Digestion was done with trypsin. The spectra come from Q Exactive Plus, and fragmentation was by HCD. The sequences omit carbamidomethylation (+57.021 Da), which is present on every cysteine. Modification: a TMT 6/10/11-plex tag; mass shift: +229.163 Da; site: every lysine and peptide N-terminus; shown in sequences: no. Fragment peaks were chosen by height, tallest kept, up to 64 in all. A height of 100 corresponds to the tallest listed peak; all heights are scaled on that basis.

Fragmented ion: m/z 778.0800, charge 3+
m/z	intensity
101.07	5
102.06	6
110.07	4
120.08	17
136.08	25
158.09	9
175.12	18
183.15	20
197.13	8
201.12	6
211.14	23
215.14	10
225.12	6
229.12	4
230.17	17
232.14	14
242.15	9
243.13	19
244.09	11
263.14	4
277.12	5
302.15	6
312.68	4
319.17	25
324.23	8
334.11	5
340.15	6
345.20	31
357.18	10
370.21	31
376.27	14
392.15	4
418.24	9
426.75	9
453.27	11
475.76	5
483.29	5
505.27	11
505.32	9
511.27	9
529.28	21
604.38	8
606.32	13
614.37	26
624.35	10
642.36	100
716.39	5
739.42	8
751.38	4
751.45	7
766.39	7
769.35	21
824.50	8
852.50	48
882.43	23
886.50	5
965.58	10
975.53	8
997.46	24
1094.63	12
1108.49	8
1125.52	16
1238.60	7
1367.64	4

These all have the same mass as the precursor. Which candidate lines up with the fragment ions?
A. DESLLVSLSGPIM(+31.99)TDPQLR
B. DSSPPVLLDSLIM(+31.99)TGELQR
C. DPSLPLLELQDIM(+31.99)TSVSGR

C fits best.

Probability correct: 90%
Marked peaks: Imm-Q = 101.07; Imm-E = 102.06; y1-NH3+ = 158.09; y1+ = 175.12; int LP-CO = 183.15; int SL = 201.12; int LP = 211.14; int LE-CO = 215.14; int LE-H2O = 225.12; int DI = 229.12; intact tag = 230.17; y2+ = 232.14; int LQ = 242.15; int LE = 243.13; int QD = 244.09; int IM(+31.99) = 277.12; y3-NH3+ = 302.15; y3+ = 319.17; int LPL = 324.23; b1+ = 345.20; int LQD = 357.18; int DIM(+31.99) = 392.15; y4+ = 418.24; int PLLE = 453.27; y5+ = 505.27; b3-H2O+ = 511.27; b3+ = 529.28; y6+ = 606.32; a4+ = 614.37; b4-H2O+ = 624.35; b4+ = 642.36; b5+ = 739.42; y7+ = 769.35; a6+ = 824.50; b6+ = 852.50; y8+ = 882.43; b7+ = 965.58; y9+ = 997.46; b8+ = 1094.63; y10-NH3+ = 1108.49; y10+ = 1125.52; y11+ = 1238.60; y12+ = 1367.64